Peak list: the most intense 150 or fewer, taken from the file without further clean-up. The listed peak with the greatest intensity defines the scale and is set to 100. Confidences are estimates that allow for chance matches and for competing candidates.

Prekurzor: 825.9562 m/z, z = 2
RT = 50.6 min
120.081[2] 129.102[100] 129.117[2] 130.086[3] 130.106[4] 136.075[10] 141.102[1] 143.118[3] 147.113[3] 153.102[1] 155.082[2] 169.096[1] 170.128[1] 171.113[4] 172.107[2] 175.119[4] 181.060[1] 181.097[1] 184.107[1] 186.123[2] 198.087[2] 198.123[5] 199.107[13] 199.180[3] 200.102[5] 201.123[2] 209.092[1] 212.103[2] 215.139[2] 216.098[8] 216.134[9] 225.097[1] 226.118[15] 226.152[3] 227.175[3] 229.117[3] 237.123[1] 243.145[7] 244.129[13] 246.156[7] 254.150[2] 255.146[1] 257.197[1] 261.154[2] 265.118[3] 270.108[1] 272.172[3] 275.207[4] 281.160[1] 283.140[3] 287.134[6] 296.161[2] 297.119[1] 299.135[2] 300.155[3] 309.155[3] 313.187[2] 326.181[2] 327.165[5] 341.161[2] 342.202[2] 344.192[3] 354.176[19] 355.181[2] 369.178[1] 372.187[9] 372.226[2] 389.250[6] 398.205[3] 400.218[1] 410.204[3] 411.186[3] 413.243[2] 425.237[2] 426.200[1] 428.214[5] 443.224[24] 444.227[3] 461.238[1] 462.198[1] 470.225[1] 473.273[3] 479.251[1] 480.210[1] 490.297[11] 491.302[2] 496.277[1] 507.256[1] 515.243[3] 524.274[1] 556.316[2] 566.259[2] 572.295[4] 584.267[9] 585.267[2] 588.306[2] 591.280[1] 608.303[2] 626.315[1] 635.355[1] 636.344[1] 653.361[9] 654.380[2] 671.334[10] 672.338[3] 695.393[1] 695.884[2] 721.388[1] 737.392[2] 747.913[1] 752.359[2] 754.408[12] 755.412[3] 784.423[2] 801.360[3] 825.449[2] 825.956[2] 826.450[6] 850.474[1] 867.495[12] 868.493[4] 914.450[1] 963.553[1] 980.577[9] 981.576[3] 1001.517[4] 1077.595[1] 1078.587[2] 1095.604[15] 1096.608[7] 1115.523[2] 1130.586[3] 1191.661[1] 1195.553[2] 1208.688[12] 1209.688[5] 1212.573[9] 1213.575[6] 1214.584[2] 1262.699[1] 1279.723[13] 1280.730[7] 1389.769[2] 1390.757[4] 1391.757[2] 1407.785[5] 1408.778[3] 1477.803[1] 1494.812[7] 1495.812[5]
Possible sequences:
1) (+57.02)-VSQALDILTYTNKK | probable
Modified residues: carbamidomethylation on the N-terminus | Calculated monoisotopic mass: 1649.8988 Da | Explained intensity: 72% | Bonds covered: 13 of 13 | Protein match: Large ribosomal subunit protein uL22 (rplV, P61177) | Protein positions: 29-42 | Protein's organism: Escherichia coli
Identified fragments:
* 129.102 = a1
* 130.086 = y1-NH3
* 130.106 = a1 isotope
* 136.075 = imm Y
* 147.113 = y1
* 172.107 = internal QA-CO
* 198.087 = internal SQ-H2O
* 199.180 = internal IL-CO
* 200.102 = internal QA
* 201.123 = internal LD-CO
* 215.139 = internal LT
* 216.098 = internal SQ
* 216.134 = a2
* 226.118 = b2-H2O
* 227.175 = internal IL
* 229.117 = internal LD
* 237.123 = internal TY-CO
* 243.145 = internal NK
* 244.129 = b2
* 257.197 = y2-H2O
* 265.118 = internal TY
* 275.207 = y2
* 287.134 = internal SQA
* 300.155 = internal ALD
* 313.187 = internal QAL
* 342.202 = internal LDI
* 344.192 = a3
* 354.176 = b3-H2O
* 355.181 = b3-H2O isotope
* 372.187 = b3
* 372.226 = y3-NH3
* 389.250 = y3
* 400.218 = internal SQAL
* 426.200 = b4-NH3
* 428.214 = internal QALD
* 443.224 = b4
* 444.227 = b4 isotope
* 473.273 = y4-NH3
* 479.251 = internal LTYT
* 480.210 = internal TYTN
* 490.297 = y4
* 491.302 = y4 isotope
* 507.256 = internal YTNK
* 635.355 = y5-H2O
* 653.361 = y5
* 671.334 = b6
* 672.338 = b6 isotope
* 695.393 = y12-H2O²⁺
* 695.884 = y12-NH3²⁺
* 747.913 = y13²⁺
* 754.408 = y6
* 755.412 = y6 isotope
* 784.423 = b7
* 825.956 = p²⁺
* 867.495 = y7
* 868.493 = y7 isotope
* 963.553 = y8-NH3
* 980.577 = y8
* 981.576 = y8 isotope
* 1077.595 = y9-H2O
* 1078.587 = y9-NH3
* 1095.604 = y9
* 1096.608 = y9 isotope
* 1191.661 = y10-NH3
* 1208.688 = y10
* 1209.688 = y10 isotope
* 1262.699 = y11-NH3
* 1279.723 = y11
* 1280.730 = y11 isotope
* 1389.769 = y12-H2O
* 1390.757 = y12-NH3
* 1391.757 = y12-NH3 isotope
* 1407.785 = y12
* 1408.778 = y12 isotope
* 1494.812 = y13
* 1495.812 = y13 isotope

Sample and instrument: Sample source (organism): Escherichia coli. The protein sample was treated with trypsin for digestion. Spectra were recorded on Q Exactive using HCD fragmentation.